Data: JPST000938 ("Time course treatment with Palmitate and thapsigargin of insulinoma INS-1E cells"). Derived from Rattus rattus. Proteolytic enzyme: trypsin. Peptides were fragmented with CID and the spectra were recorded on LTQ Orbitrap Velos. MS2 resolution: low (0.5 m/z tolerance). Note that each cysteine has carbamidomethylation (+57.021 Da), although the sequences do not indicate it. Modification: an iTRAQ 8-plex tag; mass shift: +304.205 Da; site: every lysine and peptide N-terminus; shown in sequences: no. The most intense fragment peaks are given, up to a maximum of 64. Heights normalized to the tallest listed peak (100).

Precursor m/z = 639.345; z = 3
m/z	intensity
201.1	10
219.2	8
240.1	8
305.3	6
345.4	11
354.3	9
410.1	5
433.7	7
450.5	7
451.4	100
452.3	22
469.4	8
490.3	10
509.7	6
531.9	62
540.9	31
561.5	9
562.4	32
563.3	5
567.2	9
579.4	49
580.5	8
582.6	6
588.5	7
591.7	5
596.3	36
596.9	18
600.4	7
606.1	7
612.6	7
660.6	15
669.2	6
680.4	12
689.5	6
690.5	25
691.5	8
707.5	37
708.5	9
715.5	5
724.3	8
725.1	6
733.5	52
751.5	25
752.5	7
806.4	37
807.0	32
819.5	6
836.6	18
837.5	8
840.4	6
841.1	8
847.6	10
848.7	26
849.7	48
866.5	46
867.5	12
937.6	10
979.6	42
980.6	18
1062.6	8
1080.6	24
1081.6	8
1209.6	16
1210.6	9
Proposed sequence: M(+15.99)DLADLTEQQK 99%
Modifications: oxidation on M1
Explained intensity: 60%
Stretches of unproven order: M1-D2
Labelled peaks: 451.4 is y1, 531.9 is b7-H2O²⁺, 579.4 is y2, 866.5 is b5, 979.6 is b6, 707.5 is y3, 540.9 is b7²⁺, 751.5 is b4, 690.5 is y3-NH3, 1080.6 is b7, 980.6 is b6 13C, 836.6 is y4, 1209.6 is b8, 660.6 is b9-H2O²⁺, 867.5 is b5 13C, 680.4 is b3, 490.3 is b6²⁺, 937.6 is y5, 567.2 is b2, 708.5 is y3 13C, 561.5 is y2-H2O, 1210.6 is b8 13C, 354.3 is y3²⁺, 1081.6 is b7 13C, 469.4 is y5²⁺, 580.5 is y2 13C, 1062.6 is b7-H2O, 691.5 is y3-NH3 13C, 837.5 is y4 13C, 433.7 is b5²⁺, 752.5 is b4 13C, 689.5 is y3-H2O, 819.5 is y4-NH3